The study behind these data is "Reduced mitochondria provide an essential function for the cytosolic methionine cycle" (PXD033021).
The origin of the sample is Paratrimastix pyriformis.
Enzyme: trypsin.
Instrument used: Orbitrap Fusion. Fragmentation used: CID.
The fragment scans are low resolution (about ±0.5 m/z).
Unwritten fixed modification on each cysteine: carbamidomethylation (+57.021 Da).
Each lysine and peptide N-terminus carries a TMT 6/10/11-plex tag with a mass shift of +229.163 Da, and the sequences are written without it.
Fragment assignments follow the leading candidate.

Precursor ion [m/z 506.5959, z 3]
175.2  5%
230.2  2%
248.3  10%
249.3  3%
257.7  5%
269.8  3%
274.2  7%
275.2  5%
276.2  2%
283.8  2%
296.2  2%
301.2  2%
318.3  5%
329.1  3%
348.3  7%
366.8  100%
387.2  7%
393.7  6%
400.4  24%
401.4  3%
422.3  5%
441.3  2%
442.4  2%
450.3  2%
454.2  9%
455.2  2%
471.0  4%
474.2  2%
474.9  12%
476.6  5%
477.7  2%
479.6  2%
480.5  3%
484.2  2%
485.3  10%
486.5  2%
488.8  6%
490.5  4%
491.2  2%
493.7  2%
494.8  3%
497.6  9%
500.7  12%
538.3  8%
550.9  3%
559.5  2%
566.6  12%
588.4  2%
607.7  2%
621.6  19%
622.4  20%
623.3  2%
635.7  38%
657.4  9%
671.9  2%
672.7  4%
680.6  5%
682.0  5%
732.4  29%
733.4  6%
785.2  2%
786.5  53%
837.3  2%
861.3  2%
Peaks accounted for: 175.2 = y1; 318.3 = y5^2; 366.8 = y6^2; 400.4 = b2; 401.4 = b2 M+1; 497.6 = b3; 500.7 = parent-H2O^3; 538.3 = y4; 635.7 = y5; 657.4 = b4; 732.4 = y6; 733.4 = y6 M+1; 786.5 = b5
Rank 1: AVPCEPPPHER [99%]
Molecular formula: C63[13C]4H105N18[15N]O19S
Calculated monoisotopic mass: 1516.7659 Da
Error: -0.0 ppm
Explained intensity: 57%
Bonds covered: 7 of 10
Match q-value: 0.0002
Species: Paratrimastix pyriformis
Neutral mass: 1516.766 Da
Order not shown by the fragments: A1-V2, P8-E10